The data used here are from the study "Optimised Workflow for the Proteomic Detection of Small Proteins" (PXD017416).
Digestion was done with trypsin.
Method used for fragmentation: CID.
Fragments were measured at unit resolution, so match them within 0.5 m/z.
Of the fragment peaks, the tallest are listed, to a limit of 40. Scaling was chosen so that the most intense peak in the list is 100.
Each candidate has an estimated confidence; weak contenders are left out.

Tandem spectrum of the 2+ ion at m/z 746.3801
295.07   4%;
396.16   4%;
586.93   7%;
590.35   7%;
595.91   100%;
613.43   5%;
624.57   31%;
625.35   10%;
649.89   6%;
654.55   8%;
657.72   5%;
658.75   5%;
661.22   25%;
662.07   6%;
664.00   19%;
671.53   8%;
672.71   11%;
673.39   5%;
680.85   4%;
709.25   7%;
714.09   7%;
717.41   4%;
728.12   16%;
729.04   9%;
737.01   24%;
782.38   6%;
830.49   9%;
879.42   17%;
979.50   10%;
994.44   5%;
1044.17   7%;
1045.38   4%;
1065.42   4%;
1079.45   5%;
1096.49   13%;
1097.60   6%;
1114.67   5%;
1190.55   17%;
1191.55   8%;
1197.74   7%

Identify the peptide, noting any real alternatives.
GLMPNPKTGTVTFE, 99%

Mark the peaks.
295.07: y2, 396.16: y3, 595.91: y11²⁺, 661.22: y12²⁺, 664.00: b13-H2O²⁺, 672.71: b13²⁺, 879.42: b9-NH3, 979.50: y9, 1079.45: b11-NH3, 1096.49: b11, 1097.60: b11 iso1, 1190.55: y11, 1191.55: y11 iso1

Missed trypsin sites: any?
1, after K7.